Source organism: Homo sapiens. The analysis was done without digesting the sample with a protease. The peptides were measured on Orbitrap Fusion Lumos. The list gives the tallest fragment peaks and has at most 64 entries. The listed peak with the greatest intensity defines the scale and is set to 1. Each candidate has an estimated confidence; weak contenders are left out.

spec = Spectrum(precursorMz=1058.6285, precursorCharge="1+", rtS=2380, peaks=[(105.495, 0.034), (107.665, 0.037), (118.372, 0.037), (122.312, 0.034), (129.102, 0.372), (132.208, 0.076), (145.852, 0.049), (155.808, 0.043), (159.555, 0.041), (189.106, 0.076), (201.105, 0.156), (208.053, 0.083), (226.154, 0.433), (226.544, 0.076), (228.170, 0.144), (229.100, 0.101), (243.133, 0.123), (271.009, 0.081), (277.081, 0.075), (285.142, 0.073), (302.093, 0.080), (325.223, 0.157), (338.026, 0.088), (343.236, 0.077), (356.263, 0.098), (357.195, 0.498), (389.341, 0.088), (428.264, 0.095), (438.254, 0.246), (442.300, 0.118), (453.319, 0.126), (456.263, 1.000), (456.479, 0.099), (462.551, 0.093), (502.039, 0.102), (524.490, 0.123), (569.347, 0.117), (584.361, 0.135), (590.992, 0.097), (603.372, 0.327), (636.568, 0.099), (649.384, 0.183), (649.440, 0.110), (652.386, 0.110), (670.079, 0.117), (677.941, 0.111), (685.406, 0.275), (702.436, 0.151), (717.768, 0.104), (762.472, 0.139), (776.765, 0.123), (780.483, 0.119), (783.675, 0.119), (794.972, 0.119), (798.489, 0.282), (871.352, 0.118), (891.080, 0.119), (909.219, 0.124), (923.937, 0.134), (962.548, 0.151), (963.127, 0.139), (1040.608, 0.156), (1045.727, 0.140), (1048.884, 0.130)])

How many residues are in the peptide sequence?
9 amino acid residues.

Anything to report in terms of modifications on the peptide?
No modifications to list.

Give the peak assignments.
b4	456.263
b3	357.195
y5	603.372
b7	798.489
b6	685.406
b4-H2O	438.254
internal-PKV	325.223
precursor-H2O	1040.608
a2	201.105
y6	702.436
b5	584.361
internal-PKVK	453.319
y2-H2O	243.133
b7-H2O	780.483
internal-VKTI	442.300
b2	229.100
internal-KVK	356.263
internal-KTI	343.236

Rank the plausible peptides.
1. MPKVKTIEL 0.99

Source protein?
Endoplasmic reticulum aminopeptidase 2 (ERAP2, Q6P179), residues 236 to 244.

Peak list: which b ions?
b2, b3, b4, b5, b6 and b7.

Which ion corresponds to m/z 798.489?
The peak at m/z 798.489 is assigned to b7, which represents the first 7 residues (MPKVKTI), charge 1+.